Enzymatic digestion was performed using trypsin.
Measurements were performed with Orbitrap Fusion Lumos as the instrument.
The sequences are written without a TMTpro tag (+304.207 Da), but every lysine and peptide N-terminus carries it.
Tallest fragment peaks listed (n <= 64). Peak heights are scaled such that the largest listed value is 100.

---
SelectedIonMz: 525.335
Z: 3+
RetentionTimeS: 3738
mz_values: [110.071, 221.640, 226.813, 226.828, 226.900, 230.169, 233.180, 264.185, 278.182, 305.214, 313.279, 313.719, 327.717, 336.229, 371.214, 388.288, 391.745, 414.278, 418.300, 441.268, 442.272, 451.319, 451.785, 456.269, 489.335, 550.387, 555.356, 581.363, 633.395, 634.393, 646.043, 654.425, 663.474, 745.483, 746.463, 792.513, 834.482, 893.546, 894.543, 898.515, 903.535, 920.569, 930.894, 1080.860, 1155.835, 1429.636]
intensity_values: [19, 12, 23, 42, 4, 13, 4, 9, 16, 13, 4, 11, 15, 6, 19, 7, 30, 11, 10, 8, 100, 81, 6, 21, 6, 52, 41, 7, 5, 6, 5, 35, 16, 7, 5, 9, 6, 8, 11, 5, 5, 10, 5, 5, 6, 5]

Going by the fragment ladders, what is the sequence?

Taking the precursor at m/z 525.335 with its charge of 3+, we get a neutral mass of 1572.983 Da.

The y ladder begins at 19.018 (water plus a proton) and is read from the C-terminus:
y1 451.319: +432.301 = K(+304.21)
y2 550.387: +99.068 = V
y3 663.474: +113.087 = L/I
y4 792.513: +129.039 = E
y5 920.569: +128.056 = Q
Subtracting the last y ion from MH+: 653.42 = a gap of unknown composition

b ladder as read from the N-terminus, with a proton (1.007) as the base:
b1 442.272: +441.265 = H with the terminal +304.21
b2 555.356: +113.084 = L/I
b3 654.425: +99.069 = V

The peptide HLVQELVK is the match, with a theoretical mass of 1572.985 Da. Caveat: nothing in these steps tells L from I.

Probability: 99%
Peak identities:
y1: 451.319
y2: 550.387
y3: 663.474
y4: 792.513
y5: 920.569
b1: 442.272
b1²⁺: 221.640
b2: 555.356
b2²⁺: 278.182
b3: 654.425
b3²⁺: 327.717
b4²⁺: 391.745
b5²⁺: 456.269
y5-H2O²⁺: 451.785
a1: 414.278
Imm-H: 110.071
intact tag: 305.214